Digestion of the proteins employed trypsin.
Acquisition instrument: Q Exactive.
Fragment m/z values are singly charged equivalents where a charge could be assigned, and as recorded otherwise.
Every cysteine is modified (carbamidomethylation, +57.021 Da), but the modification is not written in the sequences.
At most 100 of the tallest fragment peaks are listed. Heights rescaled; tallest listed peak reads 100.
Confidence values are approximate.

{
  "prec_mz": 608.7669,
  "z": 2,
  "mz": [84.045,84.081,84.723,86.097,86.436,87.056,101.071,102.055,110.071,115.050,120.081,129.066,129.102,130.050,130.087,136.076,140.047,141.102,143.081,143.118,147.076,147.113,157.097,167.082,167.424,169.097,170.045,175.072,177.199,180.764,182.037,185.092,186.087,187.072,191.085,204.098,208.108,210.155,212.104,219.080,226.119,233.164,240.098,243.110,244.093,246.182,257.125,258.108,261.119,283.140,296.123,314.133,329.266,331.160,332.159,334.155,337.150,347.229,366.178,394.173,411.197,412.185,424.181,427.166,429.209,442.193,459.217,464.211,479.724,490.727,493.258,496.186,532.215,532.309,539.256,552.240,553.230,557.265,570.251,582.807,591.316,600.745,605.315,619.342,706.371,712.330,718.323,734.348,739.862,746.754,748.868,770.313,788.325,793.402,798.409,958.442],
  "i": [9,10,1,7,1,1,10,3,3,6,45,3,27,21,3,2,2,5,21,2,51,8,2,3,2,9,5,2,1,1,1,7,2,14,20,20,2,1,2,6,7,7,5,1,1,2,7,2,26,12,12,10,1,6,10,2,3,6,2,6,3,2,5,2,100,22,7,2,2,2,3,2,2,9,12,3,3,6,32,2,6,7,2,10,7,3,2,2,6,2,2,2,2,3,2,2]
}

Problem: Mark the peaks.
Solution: [(147.076, "y1"), (204.098, "y2"), (261.119, "y3"), (332.159, "y4"), (429.209, "y5"), (557.265, "y6"), (219.080, "b2"), (788.325, "b7"), (129.066, "y1-H2O"), (130.050, "y1-NH3"), (186.087, "y2-H2O"), (187.072, "y2-NH3"), (243.110, "y3-H2O"), (244.093, "y3-NH3"), (412.185, "y5-NH3"), (770.313, "b7-H2O"), (191.085, "a2"), (226.119, "internal PAG"), (283.140, "internal PAGG"), (296.123, "internal PSE-H2O"), (314.133, "internal PSE"), (442.193, "internal PSEQ"), (570.251, "internal PSEQQ"), (84.045, "imm(E-H2O)"), (101.071, "imm(Q)"), (102.055, "imm(E)")]

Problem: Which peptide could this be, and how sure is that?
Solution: SMPSEQQPAGGQ
Confidence in the match: high
Also possible: none close